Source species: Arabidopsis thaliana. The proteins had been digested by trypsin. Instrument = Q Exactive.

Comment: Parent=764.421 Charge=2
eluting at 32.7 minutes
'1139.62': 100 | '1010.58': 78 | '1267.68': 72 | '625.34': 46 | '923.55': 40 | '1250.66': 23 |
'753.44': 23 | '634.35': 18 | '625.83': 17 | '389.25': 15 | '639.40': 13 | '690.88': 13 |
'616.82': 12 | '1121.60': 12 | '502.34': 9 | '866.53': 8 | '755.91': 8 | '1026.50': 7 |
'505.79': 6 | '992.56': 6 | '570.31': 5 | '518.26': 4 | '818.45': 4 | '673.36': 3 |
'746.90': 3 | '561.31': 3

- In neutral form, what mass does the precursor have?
  A neutral mass of 1526.827 Da follows from (m/z − 1.00728) × 2.

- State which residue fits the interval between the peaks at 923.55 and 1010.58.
  The difference is 87.03, which corresponds to serine (S), residue mass 87.03.

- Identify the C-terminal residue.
  R, that is, arginine.

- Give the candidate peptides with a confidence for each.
  FLQESGLNHITIR (0.99)

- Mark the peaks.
  389.25 -> y3, 502.34 -> y4, 505.79 -> y9++, 518.26 -> b4, 561.31 -> y10-H2O++, 570.31 -> y10++, 625.34 -> y11-H2O++, 625.83 -> y11-NH3++, 634.35 -> y11++, 639.40 -> y5, 690.88 -> y12++, 753.44 -> y6, 755.91 -> prec-NH3++, 866.53 -> y7, 923.55 -> y8, 992.56 -> y9-H2O, 1010.58 -> y9, 1026.50 -> b9, 1121.60 -> y10-H2O, 1139.62 -> y10, 1250.66 -> y11-NH3, 1267.68 -> y11

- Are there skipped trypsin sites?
  Zero.

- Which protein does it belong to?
  Protein HIGH CHLOROPHYLL FLUORESCENCE PHENOTYPE 244, chloroplastic (HCF244, O65502), residues 209 to 221 (other genes whose proteins hold it: 1).